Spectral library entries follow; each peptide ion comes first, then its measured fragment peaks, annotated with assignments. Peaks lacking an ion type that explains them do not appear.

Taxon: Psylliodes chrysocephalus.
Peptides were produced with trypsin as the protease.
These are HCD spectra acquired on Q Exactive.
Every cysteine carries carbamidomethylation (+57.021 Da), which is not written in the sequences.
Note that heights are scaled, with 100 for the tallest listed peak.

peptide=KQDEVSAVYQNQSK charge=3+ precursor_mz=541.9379
129.1024 | 52.8 [y1-H2O]
130.0866 | 30.4 [y1-NH3]
136.0757 | 78.7 [Y immonium]
147.1131 | 28.8 [y1]
234.1449 | 19.4 [y2]
335.1627 | 8.8 [b6-H2O^2]
370.6830 | 9.0 [b7-H2O^2]
384.1856 | 16.9 [y6^2]
476.2440 | 47.6 [y4]
501.2305 | 6.0 [b4]
587.2789 | 32.7 [y5-NH3]
600.2985 | 15.4 [b5]
604.3046 | 46.2 [y5]
669.3250 | 29.0 [b6-H2O]
687.3283 | 9.5 [b6]
750.3456 | 7.1 [y6-NH3]
758.3680 | 60.7 [b7]
767.3688 | 100.0 [y6]
857.4355 | 24.7 [b8]
866.4312 | 18.3 [y7]
P(correct): 0.99